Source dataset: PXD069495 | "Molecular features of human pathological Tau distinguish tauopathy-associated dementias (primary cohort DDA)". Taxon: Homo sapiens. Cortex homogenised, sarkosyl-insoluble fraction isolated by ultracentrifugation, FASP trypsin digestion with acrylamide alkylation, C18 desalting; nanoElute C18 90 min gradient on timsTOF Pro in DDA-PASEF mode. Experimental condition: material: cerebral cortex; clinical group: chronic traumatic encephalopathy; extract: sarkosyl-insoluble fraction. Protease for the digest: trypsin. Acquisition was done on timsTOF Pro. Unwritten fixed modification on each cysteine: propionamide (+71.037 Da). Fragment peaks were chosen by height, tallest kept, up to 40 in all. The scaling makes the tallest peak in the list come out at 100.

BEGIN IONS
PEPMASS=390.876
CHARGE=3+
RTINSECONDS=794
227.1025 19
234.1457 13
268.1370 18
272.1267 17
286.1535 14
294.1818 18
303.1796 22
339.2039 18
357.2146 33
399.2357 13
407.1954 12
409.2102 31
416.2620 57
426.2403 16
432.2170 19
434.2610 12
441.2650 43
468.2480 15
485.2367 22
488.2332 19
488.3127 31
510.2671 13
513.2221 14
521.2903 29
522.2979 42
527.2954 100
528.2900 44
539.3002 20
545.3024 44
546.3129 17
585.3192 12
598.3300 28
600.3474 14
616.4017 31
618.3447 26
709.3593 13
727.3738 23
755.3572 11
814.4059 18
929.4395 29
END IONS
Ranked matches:
#1 LKDSEAE(-18.01)LQR [0.75]
#2 LKDSE(-18.01)AELQR [0.10]
Neutral mass: 1169.606 Da
Ion assignments under the best match:
  286.1535 y2-NH3
  303.1796 y2
  339.2039 b3-H2O
  357.2146 b3
  399.2357 y3-NH3
  416.2620 y3
  426.2403 b4-H2O
  510.2671 y4-NH3
  527.2954 y4
  598.3300 y5
  709.3593 y6-H2O
  727.3738 y6
  755.3572 b7
  814.4059 y7
  929.4395 y8